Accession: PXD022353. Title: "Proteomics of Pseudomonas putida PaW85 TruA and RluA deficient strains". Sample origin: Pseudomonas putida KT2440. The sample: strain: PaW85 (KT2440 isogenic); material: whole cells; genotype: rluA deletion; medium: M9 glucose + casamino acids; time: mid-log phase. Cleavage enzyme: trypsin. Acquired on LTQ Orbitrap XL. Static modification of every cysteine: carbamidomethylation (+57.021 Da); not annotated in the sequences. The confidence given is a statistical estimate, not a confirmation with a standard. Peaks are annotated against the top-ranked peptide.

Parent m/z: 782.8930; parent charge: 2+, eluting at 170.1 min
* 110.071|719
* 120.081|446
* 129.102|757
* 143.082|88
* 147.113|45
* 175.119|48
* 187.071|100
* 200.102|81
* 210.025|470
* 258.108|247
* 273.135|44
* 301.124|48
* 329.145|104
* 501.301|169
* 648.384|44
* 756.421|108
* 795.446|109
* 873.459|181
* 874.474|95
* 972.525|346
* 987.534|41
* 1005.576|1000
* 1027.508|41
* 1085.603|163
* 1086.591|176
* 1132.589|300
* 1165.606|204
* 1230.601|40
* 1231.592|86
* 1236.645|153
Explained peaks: {"y(1) +K": 147.113, "y(5)": 501.301, "y(7) +FF": 795.446, "y(9) +PI": 1005.576, "y(10) +C": 1165.606, "y(11) +A": 1236.645, "b(2) +AA": 143.082, "b(3) +G": 200.102, "b(4) +E": 329.145, "y(1)-18": 129.102, "AGE internal": 258.108, "immonium F": 120.081}
Top candidate: AAGEACPIFFGPSLK
ID confidence: very high
Mods: only the fixed ones; Elemental formula: C72H109N17O20S; Precursor mass error: -2.6 ppm; Share of listed intensity explained: 53%; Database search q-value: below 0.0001; From protein: Arsenate reductase (PP_1928, Q88LK3); Position in protein: 89-103; Neutral mass: 1563.771 Da; Order taken from the database: P7-I8, G11-L14